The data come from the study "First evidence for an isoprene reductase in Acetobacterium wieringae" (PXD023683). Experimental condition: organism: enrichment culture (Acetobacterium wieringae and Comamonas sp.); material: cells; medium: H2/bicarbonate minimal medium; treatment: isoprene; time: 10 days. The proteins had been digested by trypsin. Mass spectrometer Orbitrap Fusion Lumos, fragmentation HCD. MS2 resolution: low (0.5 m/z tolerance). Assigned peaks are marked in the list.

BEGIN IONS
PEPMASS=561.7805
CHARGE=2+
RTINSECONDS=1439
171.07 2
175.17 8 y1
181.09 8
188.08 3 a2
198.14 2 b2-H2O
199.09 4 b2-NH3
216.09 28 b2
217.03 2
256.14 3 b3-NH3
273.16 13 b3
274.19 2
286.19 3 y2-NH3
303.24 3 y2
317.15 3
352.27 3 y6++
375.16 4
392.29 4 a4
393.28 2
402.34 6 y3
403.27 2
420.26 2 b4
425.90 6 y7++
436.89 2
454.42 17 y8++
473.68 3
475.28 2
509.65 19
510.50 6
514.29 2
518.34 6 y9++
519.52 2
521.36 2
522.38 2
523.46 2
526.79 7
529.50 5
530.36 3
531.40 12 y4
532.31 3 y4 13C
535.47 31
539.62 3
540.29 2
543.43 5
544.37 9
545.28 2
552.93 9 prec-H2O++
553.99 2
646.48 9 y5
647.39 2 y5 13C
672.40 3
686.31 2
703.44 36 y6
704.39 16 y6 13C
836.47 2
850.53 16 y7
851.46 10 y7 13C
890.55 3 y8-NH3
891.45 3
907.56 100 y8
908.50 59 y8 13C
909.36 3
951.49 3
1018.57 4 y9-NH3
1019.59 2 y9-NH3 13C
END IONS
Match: SQGFGDEVKR
Estimated confidence: 0.99
Other possibilities: nothing close
Mods: none
Intensity explained: 72%
Bond coverage: 9 of 9